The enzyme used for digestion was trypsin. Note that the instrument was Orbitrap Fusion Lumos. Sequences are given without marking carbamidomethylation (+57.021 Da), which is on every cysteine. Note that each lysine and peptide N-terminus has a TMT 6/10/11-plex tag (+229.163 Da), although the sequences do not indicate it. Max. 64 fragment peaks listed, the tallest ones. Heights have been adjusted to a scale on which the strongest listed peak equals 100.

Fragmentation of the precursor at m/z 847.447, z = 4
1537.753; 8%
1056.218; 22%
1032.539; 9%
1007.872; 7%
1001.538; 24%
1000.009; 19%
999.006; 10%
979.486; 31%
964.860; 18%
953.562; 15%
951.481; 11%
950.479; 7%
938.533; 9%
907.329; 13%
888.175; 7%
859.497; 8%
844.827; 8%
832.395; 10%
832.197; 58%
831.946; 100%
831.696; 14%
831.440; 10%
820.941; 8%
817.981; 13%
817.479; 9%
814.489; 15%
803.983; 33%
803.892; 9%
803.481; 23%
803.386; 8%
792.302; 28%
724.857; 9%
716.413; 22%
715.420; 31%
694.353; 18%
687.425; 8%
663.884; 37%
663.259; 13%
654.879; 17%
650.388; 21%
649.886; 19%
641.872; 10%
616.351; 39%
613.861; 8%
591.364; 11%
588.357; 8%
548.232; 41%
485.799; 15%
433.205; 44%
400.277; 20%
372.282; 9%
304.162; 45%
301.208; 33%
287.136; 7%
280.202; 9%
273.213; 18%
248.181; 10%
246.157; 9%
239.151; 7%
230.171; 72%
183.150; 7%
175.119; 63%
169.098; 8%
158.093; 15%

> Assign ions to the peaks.
175.119 y1 +R | 304.162 y2 +E | 433.205 y3 +E | 548.232 y4 +D | 663.259 y5 +D | 792.302 y6 +E | 907.329 y7 +D | 724.857 y10^2+ +AIK | 803.892 y12^2+ +AS | 301.208 b1 +A | 400.277 b2 +V | 616.351 b4 +SE | 715.420 b5 +V | 814.489 b6 +V | 485.799 b7^2+ +R | 663.884 b11^2+ | 817.479 b14^2+ +PPI | 158.093 y1-NH3 | 287.136 y2-NH3 | 953.562 b7-NH3 | 654.879 b11-H2O^2+ | 273.213 a1 | 372.282 a2 | 588.357 a4 | 687.425 a5 | 831.440 precursor-CH4SO^4+ | 169.098 internal-PA | 230.171 intact tag | 817.981 b14^2+ iso1 | 831.696 precursor-CH4SO^4+ iso1

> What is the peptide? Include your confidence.
1) AVSEVVRPASTPPIM[Oxidation]ASAIKDEDDEER (prob. 99%)

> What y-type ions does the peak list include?
y1, y2, y3, y4, y5, y6, y7, y10 and y12.

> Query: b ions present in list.
b1, b2, b4, b5, b6, b7, b11 and b14.

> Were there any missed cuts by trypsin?
Yes: after K20 (1 in all).

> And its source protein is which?
SRC kinase signaling inhibitor 1 (Srcin1, Q9QWI6), residues 1125 to 1151.